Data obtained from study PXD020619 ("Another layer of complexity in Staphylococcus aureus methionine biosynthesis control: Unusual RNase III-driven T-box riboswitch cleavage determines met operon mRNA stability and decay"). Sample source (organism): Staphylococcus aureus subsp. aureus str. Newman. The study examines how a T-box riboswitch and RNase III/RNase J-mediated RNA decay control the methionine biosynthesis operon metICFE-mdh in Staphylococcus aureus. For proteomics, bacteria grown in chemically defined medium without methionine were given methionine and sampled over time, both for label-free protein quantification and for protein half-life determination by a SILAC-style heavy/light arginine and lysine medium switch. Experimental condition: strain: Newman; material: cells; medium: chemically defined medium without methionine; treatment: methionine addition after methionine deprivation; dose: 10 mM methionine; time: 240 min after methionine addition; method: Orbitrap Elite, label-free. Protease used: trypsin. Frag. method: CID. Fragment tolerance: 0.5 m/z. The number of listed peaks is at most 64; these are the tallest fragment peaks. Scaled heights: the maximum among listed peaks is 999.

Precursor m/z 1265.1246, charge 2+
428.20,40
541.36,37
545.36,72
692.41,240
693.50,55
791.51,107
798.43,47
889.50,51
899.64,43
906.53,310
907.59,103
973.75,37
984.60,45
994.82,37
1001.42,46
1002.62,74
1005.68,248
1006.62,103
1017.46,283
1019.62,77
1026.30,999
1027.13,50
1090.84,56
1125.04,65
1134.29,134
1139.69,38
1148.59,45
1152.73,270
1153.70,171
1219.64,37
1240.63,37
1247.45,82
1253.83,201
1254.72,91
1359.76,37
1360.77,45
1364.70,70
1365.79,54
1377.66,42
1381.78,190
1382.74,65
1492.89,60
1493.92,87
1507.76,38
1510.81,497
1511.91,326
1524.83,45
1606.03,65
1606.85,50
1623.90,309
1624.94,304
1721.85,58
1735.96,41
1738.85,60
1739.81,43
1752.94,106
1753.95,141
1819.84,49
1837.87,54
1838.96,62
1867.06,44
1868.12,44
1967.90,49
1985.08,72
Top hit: VYSEPSNEIEQTFVDVFGEVLK - 0.99
Modifications: none | Formula: C115H173N25O39 | Calculated mass: 2528.2323 Da | Mass error: +0.9 ppm | Matched intensity: 84% | Bond coverage: 14 of 21 | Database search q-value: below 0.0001 | Protein: Putative long chain fatty acid-CoA ligase VraA (NWMN_0123, A0A0H3K687) | Position in protein: 1930-1951 | Organism: Staphylococcus aureus
Peaks accounted for:
1026.30: y18^2
1510.81: y13
1511.91: y13 13C
906.53: y8
1623.90: y14
1624.94: y14 13C
1152.73: y10
1005.68: y9
692.41: y6
1253.83: y11
1381.78: y12
1153.70: y10 13C
1753.95: y15 13C
1134.29: y20^2
791.51: y7
1752.94: y15
1006.62: y9 13C
907.59: y8 13C
1254.72: y11 13C
1019.62: b9
1002.62: b9-17
545.36: y5
1985.08: b17
1364.70: y12-17
1382.74: y12 13C
1838.96: b16 13C
1738.85: b15
1492.89: y13-18
1721.85: b15-17
693.50: y6 13C
1837.87: b16
1365.79: y12-17 13C
1819.84: b16-18
1967.90: b17-17
1001.42: b9-18
1148.59: b10
1360.77: b12-17
1524.83: b13
1868.12: y16 13C
1867.06: y16
1739.81: b15 13C
1377.66: b12
1735.96: y15-17
1507.76: b13-17
1359.76: b12-18